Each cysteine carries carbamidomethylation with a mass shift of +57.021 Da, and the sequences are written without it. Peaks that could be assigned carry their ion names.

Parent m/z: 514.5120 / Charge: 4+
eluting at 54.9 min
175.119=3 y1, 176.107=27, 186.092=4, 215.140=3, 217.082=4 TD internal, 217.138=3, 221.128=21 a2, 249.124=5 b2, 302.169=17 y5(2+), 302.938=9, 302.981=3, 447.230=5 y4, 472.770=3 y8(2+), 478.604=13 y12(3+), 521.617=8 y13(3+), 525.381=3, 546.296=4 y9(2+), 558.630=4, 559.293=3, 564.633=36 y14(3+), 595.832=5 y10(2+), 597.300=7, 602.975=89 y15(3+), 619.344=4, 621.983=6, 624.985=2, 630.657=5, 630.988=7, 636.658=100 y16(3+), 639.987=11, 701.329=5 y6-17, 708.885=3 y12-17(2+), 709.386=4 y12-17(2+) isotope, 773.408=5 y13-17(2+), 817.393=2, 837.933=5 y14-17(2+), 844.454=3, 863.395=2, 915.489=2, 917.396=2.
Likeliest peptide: FTDEESRVFLLDRGNTR, high, 99%
Modified residues: none; Molecular formula: C88H139N27O30; Theoretical neutral mass: 2054.0181 Da; Mass error: +0.4 ppm; Bonds covered: 11 of 16; From protein: Bcl-2-associated transcription factor 1 (BCLAF1, Q9NYF8); Location: 340-356; Taxon: Homo sapiens; Measured neutral mass: 2054.019 Da; Residues whose order the peaks leave open: S6-R7, L10-D12, G14-T16

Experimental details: Origin (species): Homo sapiens. Conditions of this sample: strain: HEK293; material: cells; extract: FLAG immunoprecipitation. Digestion protease: trypsin. Fragment spectra were generated by HCD and measured on Q Exactive HF.